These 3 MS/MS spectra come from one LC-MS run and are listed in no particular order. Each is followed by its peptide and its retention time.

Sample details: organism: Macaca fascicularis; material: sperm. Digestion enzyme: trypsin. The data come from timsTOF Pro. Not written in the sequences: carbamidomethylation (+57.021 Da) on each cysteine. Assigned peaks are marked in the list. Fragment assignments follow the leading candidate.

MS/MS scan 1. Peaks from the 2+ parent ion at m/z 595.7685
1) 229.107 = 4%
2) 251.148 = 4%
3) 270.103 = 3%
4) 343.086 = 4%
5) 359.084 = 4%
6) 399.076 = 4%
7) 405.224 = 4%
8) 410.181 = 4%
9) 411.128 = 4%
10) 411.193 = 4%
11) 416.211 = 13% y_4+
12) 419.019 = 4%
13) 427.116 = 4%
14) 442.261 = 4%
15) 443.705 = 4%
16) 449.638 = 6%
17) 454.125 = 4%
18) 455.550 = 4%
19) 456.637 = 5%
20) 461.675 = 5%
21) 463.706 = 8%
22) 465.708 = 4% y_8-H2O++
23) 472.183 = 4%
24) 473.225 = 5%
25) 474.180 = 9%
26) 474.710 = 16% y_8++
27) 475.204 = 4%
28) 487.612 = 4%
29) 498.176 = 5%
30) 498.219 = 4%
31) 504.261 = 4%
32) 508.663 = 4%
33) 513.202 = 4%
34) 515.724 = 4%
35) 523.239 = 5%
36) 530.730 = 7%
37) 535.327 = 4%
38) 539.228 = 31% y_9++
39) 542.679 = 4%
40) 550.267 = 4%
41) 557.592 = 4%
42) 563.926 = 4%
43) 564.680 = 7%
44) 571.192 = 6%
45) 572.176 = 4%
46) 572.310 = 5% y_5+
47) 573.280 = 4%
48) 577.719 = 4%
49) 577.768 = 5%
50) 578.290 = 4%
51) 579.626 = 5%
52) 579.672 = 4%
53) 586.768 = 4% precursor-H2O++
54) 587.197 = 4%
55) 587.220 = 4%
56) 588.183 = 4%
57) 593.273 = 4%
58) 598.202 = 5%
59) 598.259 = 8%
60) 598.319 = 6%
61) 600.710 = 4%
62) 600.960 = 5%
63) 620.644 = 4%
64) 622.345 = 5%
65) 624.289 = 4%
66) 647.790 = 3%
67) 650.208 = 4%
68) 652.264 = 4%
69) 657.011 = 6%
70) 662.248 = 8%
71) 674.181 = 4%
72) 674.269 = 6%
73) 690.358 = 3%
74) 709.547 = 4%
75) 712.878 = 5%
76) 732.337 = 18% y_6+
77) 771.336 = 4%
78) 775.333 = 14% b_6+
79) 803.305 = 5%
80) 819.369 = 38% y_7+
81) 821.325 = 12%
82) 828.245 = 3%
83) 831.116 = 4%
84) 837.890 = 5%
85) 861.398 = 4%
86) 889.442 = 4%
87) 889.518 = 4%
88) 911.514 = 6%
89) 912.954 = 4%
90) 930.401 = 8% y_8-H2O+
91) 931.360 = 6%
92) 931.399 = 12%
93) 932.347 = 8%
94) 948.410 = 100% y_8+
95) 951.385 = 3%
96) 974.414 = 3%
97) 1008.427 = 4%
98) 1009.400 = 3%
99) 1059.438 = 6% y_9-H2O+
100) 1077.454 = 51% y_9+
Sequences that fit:
  IEESCRPGDK, high
Elution time: 13.7 minutes

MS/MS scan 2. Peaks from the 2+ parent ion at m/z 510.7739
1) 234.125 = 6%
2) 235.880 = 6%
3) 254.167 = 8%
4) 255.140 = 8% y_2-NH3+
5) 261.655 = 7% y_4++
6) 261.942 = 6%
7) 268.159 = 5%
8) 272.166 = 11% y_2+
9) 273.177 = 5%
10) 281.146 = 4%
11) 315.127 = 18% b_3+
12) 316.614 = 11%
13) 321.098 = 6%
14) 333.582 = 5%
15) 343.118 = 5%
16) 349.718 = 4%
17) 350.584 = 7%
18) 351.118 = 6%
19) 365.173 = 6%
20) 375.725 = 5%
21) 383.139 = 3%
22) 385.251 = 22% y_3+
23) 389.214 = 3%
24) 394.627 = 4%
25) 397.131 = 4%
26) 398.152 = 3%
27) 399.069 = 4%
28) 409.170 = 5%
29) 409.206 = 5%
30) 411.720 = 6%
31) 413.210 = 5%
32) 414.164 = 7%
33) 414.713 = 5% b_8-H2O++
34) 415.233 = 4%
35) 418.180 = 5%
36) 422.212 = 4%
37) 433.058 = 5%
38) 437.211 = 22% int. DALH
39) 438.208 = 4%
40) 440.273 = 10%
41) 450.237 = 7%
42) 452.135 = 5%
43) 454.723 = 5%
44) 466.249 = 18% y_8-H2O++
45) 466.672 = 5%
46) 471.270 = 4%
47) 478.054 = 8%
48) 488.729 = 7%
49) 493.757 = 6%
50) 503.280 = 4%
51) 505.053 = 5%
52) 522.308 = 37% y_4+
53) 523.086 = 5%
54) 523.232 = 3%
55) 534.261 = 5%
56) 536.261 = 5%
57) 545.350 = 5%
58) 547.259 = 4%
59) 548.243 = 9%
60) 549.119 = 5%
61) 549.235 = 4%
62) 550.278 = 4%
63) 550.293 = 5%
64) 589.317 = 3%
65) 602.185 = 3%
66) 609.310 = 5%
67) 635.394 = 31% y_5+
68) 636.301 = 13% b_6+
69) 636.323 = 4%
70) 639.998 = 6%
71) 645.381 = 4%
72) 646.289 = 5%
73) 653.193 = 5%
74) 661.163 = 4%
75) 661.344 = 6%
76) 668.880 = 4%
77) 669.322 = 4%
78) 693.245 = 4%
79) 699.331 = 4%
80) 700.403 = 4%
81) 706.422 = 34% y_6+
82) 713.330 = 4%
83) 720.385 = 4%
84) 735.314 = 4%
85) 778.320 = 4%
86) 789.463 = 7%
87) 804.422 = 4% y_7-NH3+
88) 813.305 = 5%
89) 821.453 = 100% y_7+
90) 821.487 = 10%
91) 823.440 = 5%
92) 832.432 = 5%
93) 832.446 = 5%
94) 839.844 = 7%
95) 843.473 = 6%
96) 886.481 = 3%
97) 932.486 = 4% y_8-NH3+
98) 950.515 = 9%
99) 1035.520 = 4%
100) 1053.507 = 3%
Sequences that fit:
  AQDALHIPR, high
Elution time: 44.0 minutes

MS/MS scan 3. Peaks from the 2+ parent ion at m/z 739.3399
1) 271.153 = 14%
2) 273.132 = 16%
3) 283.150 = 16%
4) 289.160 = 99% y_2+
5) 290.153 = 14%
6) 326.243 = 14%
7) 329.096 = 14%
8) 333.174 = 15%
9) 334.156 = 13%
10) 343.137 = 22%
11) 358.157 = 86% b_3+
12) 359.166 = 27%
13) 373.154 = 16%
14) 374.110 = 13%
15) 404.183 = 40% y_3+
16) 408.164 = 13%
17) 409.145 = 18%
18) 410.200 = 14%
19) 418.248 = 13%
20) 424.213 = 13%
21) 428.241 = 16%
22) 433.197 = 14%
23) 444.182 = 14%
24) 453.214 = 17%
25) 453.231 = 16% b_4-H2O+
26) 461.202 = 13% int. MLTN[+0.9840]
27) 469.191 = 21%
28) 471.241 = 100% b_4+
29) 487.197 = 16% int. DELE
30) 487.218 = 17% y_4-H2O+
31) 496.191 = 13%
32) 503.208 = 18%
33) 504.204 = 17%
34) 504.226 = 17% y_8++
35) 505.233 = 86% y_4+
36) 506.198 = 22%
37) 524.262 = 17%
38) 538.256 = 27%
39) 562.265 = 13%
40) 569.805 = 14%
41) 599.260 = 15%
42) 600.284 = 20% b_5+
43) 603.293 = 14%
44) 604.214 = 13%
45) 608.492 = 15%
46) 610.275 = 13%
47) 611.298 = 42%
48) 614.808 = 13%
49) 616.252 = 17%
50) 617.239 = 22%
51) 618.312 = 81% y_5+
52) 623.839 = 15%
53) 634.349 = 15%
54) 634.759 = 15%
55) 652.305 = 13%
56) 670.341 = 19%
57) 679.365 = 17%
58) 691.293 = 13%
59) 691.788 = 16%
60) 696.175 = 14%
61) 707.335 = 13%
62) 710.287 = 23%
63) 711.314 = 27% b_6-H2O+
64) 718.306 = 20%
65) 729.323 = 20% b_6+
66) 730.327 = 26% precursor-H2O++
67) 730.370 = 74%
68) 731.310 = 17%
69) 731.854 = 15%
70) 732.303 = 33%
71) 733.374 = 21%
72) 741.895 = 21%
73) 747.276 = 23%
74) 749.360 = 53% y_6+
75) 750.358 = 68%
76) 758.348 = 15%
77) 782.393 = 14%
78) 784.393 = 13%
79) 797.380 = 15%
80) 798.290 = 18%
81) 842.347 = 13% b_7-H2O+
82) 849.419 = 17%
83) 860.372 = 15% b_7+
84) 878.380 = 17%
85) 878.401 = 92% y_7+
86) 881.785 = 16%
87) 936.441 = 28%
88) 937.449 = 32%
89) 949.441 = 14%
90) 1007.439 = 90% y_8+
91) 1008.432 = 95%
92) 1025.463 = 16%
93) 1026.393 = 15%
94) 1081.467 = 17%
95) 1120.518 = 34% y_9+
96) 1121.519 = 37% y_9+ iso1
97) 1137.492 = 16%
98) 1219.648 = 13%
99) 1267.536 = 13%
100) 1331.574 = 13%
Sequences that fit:
  LDELEEMLTN[+0.9840]NR, fairly high
Elution time: 47.9 minutes